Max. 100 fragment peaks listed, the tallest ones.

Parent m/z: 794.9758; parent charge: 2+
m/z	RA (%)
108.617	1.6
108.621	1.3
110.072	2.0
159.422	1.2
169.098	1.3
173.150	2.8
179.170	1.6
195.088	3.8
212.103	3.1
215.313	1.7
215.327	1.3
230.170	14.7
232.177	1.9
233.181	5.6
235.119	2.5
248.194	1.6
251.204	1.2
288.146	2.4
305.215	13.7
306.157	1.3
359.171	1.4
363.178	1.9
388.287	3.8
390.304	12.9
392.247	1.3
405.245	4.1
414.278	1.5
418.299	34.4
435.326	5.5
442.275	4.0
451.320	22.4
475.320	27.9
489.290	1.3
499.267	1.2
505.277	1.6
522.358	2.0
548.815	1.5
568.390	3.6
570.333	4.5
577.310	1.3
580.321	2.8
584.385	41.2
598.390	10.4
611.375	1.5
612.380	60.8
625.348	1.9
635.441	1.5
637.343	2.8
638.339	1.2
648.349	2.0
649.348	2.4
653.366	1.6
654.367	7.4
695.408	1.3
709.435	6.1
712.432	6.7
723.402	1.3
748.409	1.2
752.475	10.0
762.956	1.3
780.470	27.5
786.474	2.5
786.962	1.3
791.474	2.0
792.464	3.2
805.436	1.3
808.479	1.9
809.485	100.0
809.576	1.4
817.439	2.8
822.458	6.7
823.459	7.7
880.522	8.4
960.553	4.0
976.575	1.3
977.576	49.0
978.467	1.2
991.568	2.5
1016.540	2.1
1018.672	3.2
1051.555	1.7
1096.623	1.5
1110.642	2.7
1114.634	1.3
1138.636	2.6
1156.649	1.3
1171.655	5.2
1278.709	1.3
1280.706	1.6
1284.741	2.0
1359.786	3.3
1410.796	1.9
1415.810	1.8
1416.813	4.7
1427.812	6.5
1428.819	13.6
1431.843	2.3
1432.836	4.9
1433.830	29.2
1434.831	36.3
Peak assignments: 451.320 -> y1 +K[TMTpro]; 598.390 -> y2 +F; 712.432 -> y3 +N; 809.485 -> y4 +P; 405.245 -> y4^2+; 880.522 -> y5 +A; 977.576 -> y6 +P; 489.290 -> y6^2+; 1114.634 -> y7 +H; 1171.655 -> y8 +G; 418.299 -> b1 +[TMTpro]-I; 475.320 -> b2 +G; 612.380 -> b3 +H; 709.435 -> b4 +P; 780.470 -> b5 +A; 991.568 -> b7 +PN; 1138.636 -> b8 +F; 695.408 -> y3-NH3; 791.474 -> y4-H2O; 792.464 -> y4-NH3; 960.553 -> y6-NH3; 390.304 -> a1; 584.385 -> a3; 752.475 -> a5; 1110.642 -> a8; 169.098 -> internal-PA; 195.088 -> internal-GH; 212.103 -> internal-PN; 235.119 -> internal-HP; 306.157 -> internal-HPA; 359.171 -> internal-PNF; 363.178 -> internal-GHPA; 110.072 -> imm H; 305.215 -> intact tag
Peptide call: [TMTpro]-IGHPAPNFK[TMTpro]
Confidence: firm
Could also be: none found
Modifications: a TMTpro tag on the N-terminus and a TMTpro tag on K9; Calculated mass: 1587.9382 Da; Intensity explained: 66%; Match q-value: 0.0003; From protein: Peroxiredoxin-1 (PRDX1, Q06830); Location: 8-16; Organism: Homo sapiens; Neutral mass: 1587.937 Da

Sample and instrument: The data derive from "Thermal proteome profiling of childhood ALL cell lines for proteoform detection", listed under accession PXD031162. The analysed material came from Homo sapiens. Experimental condition: material: cells; health: childhood B cell precursor acute lymphoblastic leukemia; extract: soluble protein after heat treatment; fraction: 57. The peptides come from proteins digested with trypsin. Data were collected with HCD fragmentation on Q Exactive HF.